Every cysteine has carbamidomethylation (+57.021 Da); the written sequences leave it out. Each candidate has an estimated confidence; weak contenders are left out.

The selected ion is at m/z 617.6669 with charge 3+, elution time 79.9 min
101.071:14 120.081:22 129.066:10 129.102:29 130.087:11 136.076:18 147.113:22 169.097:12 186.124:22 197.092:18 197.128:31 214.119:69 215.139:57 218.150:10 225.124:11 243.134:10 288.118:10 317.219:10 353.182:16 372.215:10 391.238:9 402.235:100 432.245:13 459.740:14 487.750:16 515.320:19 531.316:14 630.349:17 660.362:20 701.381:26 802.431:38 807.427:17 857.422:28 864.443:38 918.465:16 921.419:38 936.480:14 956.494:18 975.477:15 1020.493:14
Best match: ELKHGLEEITADIPGTK [99%]
Elemental formula: C81H135N21O28
Theoretical neutral mass: 1849.9785 Da
Explained intensity: 44%
Backbone bonds with an ion: 8 of 16
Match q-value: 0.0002
Species: Helicobacter cinaedi
Peak annotations: 129.102 [y1-H2O] | 130.087 [y1-NH3] | 147.113 [y1] | 215.139 [a2] | 225.124 [b2-H2O] | 243.134 [b2] | 288.118 [int(TAD)] | 402.235 [y4] | 459.740 [b8-H2O 2+] | 515.320 [y5] | 630.349 [y6] | 701.381 [y7] | 802.431 [y8] | 918.465 [b8-H2O] | 936.480 [b8]
Probable second peptide in the scan: EIQGFEVDVAK, 2+, precursor 617.82. Ions: 218.150 [y2] | 317.219 [y3] | 432.245 [y4] | 531.316 [y5] | 807.427 [y7] | 864.443 [y8]

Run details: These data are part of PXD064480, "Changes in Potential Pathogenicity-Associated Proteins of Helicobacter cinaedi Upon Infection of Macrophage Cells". Sample species: Helicobacter cinaedi CCUG 18818 = ATCC BAA-847. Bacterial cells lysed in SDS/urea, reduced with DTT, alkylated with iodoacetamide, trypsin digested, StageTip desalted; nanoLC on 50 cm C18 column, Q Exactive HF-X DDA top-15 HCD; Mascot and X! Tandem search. The proteins were cleaved with trypsin.